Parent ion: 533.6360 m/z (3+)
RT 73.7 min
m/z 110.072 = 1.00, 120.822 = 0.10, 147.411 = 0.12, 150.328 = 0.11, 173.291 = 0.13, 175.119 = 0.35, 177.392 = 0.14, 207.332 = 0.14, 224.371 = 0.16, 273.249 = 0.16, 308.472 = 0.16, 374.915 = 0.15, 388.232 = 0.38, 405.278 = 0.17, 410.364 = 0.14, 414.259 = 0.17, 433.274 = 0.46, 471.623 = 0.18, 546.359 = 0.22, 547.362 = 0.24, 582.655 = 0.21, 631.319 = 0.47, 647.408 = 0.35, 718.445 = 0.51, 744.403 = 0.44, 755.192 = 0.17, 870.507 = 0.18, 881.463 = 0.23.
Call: [TMTpro]-QLTAHLQDVNR (prob. 0.99)
Formula: C62[13C]7H116N20[15N]2O21
Calculated monoisotopic mass: 1597.8861 Da
Precursor mass error: +0.0 ppm
Bond coverage: 8 of 10
Protein match: Dynactin subunit 1 (Dctn1, O08788)
Fragment matches: [(175.119, "y1 +R"), (388.232, "y3 +VN"), (631.319, "y5 +QD"), (744.403, "y6 +L"), (881.463, "y7 +H"), (433.274, "b1 +[TMTpro]-Q"), (546.359, "b2 +L"), (647.408, "b3 +T"), (718.445, "b4 +A"), (405.278, "a1"), (110.072, "imm(H)")]

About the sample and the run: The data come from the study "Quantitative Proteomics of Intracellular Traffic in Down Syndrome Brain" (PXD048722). The sample under study is from Mus musculus. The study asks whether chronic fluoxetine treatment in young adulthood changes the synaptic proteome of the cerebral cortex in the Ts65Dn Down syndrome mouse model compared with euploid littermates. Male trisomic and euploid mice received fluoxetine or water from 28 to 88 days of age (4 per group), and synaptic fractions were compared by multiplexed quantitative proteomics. Experimental condition: strain: Ts65Dn x B6C3F1 offspring; material: cerebral cortex synaptic fraction; extract: Triton-insoluble synaptic fraction. Protein digestion was performed with trypsin. The instrument used was Orbitrap Fusion.